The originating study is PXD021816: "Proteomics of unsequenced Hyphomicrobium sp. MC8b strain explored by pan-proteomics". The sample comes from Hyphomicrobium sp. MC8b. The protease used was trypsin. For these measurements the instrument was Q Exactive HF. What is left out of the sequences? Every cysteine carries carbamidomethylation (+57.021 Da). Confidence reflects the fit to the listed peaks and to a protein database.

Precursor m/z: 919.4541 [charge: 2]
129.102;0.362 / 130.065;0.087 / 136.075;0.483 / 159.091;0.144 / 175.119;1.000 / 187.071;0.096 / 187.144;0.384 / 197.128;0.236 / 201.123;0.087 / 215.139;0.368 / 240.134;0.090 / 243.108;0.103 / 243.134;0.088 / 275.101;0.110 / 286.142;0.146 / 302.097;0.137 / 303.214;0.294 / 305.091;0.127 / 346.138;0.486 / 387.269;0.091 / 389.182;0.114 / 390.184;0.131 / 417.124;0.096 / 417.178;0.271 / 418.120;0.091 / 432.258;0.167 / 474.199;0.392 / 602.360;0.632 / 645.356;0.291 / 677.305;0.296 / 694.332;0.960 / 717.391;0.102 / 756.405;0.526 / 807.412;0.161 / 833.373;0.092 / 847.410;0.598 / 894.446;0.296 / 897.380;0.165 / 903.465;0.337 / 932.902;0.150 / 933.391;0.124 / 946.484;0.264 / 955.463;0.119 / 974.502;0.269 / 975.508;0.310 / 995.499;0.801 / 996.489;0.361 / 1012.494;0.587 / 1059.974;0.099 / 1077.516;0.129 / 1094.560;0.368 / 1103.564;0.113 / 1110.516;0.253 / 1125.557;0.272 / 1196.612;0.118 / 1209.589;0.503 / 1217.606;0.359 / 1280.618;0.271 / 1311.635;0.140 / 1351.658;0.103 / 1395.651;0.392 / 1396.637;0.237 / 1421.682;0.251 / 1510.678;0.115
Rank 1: ITLDGEN[Deamidated]VTSLPMYQR
Reliability: 0.50
Other possibilities: ITIDGEN[Deamidated]VTSLPMYQR (confidence 0.50)
Assignments (top candidate):
ion	m/z
y1	175.119
y5	694.332
y6	807.412
y7	894.446
y8	995.499
y9	1094.560
y10	1209.589
y12	1395.651
y13	1510.678
b2	215.139
y5-NH3	677.305
b2-H2O	197.128
a2	187.144
int DGE	302.097
int DGEN[Deamidated]	417.124
imm. Y	136.075